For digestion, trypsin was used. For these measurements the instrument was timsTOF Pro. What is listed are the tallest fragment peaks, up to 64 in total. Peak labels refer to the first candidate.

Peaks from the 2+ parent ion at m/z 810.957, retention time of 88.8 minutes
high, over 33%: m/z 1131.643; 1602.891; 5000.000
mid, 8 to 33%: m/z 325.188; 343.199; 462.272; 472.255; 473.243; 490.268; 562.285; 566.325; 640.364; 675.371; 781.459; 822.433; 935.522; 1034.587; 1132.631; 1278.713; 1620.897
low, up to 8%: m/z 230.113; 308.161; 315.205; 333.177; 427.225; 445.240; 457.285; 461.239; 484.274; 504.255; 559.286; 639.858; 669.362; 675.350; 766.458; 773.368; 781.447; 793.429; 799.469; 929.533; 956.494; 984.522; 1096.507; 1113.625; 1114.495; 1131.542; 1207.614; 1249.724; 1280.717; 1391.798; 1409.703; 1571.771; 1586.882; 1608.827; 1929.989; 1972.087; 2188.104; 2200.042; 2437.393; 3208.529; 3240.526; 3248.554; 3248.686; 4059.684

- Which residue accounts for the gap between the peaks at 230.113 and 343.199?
  The gap is 113.086, which matches leucine or isoleucine (L/I), residue mass 113.084.

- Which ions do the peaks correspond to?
  333.177 y3 | 461.239 y4 | 562.285 y5 | 675.371 y6 | 822.433 y7 | 935.522 y8 | 1034.587 y9 | 1131.643 y10 | 566.325 y10 2+ | 1278.713 y11 | 639.858 y11 2+ | 1391.798 y12 | 230.113 b2 | 343.199 b3 | 490.268 b4 | 799.469 b7 | 1113.625 y10-H2O | 325.188 b3-H2O | 472.255 b4-H2O | 473.243 b4-NH3 | 669.362 b6-NH3 | 781.459 b7-H2O | 315.205 a3 | 462.272 a4 | 1620.897 precursor | 457.285 int. LFPV

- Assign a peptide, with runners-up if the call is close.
  QTLFPVLFLTQGEK 0.99

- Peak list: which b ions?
  b2, b3, b4 and b7.

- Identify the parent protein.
  Glycerophosphocholine phosphodiesterase GPCPD1 (IZO911_LOCUS25686, A0A814SKT3, Adineta steineri), residues 610 to 623 (shared; other genes: 3).

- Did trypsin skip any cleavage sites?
  None were missed.

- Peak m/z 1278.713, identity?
  That's y11 at m/z 1278.713, in other words the last 11 residues (FPVLFLTQGEK), charge 1+.